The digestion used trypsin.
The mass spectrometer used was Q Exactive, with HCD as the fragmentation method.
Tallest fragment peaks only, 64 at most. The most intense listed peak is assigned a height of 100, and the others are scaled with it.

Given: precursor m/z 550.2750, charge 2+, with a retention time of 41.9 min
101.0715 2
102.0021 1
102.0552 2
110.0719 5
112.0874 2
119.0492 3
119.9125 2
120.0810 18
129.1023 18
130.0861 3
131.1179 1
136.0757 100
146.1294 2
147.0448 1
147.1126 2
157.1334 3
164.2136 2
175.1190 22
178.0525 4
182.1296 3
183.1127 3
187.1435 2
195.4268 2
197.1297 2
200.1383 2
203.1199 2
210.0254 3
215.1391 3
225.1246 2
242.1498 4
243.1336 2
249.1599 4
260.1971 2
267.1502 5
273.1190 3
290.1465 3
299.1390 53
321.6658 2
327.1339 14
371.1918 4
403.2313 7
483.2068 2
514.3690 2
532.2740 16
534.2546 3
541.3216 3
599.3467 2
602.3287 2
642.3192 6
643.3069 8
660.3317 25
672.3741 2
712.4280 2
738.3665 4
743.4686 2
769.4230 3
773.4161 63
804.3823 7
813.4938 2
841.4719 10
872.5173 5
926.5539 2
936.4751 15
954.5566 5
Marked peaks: {"y1 +R": 175.1190, "y2 +D": 290.1465, "y3 +I": 403.2313, "y4 +E": 532.2740, "y5 +Q": 660.3317, "y6 +L": 773.4161, "y7 +Y": 936.4751, "b2 +YY": 327.1339, "y2-NH3": 273.1190, "y5-H2O": 642.3192, "y5-NH3": 643.3069, "y5-H2O++": 321.6658, "a2": 299.1390, "internal-EI-CO": 215.1391, "internal-EI-H2O": 225.1246, "internal-LQ": 242.1498, "internal-EI": 243.1336, "internal-LQE": 371.1918, "internal-YLQE": 534.2546, "imm Q": 101.0715, "imm E": 102.0552, "imm R-NH3": 112.0874, "imm Y": 136.0757}
First choice: YYLQEIDR (confident, 99%)
Modified residues: none; Chemical formula: C50H74N12O16; Monoisotopic mass: 1098.5346 Da; Precursor mass error: +0.8 ppm; Matched intensity: 71%; Bond coverage: 7 of 7; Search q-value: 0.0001; Residues the ladder does not order: none